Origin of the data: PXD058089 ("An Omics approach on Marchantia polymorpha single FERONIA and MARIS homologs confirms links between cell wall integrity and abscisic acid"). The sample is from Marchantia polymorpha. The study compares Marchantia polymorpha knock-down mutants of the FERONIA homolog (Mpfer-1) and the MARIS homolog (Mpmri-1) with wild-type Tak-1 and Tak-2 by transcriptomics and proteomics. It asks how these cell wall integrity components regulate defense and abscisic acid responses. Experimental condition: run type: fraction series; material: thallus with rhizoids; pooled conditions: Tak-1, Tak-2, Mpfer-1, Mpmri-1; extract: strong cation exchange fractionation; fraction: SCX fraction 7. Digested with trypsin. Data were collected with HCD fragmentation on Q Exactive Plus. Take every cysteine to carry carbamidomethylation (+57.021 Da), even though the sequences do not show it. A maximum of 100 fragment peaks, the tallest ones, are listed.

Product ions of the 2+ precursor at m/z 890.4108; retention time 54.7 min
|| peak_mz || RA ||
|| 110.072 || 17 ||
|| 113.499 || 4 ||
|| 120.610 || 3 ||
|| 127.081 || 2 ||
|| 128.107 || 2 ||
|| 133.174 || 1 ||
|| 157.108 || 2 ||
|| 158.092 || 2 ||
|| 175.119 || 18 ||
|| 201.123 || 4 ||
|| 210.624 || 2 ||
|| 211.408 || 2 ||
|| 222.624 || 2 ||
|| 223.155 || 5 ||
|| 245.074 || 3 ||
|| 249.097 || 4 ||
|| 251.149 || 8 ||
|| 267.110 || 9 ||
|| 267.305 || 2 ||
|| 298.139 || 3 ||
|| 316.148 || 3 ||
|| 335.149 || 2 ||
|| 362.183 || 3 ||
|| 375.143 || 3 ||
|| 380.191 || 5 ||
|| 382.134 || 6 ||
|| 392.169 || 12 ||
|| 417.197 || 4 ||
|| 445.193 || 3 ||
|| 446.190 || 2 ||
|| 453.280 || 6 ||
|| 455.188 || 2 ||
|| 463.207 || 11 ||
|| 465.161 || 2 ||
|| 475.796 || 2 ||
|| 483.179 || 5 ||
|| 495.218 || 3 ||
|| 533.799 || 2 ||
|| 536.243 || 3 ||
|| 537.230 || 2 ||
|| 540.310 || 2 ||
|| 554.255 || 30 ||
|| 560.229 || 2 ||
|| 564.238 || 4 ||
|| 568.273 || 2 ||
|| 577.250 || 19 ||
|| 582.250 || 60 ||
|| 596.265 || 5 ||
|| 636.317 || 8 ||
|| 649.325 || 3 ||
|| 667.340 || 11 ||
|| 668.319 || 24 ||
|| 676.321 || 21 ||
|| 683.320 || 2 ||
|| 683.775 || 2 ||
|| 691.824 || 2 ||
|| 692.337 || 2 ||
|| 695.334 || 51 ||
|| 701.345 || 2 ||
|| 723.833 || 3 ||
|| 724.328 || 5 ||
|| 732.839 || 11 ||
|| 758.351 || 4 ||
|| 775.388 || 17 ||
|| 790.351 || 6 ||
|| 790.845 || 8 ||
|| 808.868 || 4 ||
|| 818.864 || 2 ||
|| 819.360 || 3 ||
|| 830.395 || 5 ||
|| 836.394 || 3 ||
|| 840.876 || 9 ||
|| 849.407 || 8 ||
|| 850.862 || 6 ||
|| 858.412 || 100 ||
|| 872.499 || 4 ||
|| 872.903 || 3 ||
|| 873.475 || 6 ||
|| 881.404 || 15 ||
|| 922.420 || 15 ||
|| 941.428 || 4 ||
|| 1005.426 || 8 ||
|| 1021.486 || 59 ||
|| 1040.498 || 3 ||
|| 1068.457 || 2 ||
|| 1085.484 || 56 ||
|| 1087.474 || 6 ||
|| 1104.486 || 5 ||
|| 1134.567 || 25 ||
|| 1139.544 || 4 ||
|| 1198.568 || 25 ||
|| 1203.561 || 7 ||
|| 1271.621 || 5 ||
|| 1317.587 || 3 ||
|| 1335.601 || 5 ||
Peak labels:
110.072,Imm-H
157.108,y1-H2O
158.092,y1-NH3
175.119,y1
201.123,b2
223.155,int HI-CO
245.074,int DE
249.097,int EH-H2O
251.149,int HI
267.110,int EH
298.139,b3-H2O
316.148,b3
335.149,y2
362.183,int EHI-H2O
375.143,y3-NH3
380.191,int EHI
382.134,int DEH
392.169,y3
417.197,a4
445.193,b4
463.207,y4
483.179,int TDEH
495.218,int DEHI
554.255,a5
560.229,y5-NH3
564.238,b5-H2O
577.250,y5
582.250,b5
636.317,y11-CH4SO++
667.340,a6
668.319,y11++
676.321,y6
695.334,b6
723.833,y12-H2O++
724.328,y12-NH3++
732.839,y12++
758.351,y13-CH4SO++
775.388,y7
790.351,y13++
790.845,y13++ M+1
840.876,y14++
858.412,parent-CH4SO++
881.404,parent-H2O++
922.420,y8
941.428,b8-CH4SO
1005.426,b8
1021.486,y9-CH4SO
1040.498,b9-CH4SO
1068.457,y9-NH3
1085.484,y9
1134.567,y10-CH4SO
1198.568,y10
1203.561,b10
1271.621,y11-CH4SO
Putative IDs:
1. VTDEHIYM[Oxidation]VVNAGCR 99%
Modifications: oxidation on M8; Error: -0.5 ppm; Explained intensity: 85%; Source protein: Aminomethyltransferase, mitochondrial (AXG93_1474s1190, A0A176WBQ4); Residues the ladder does not order: none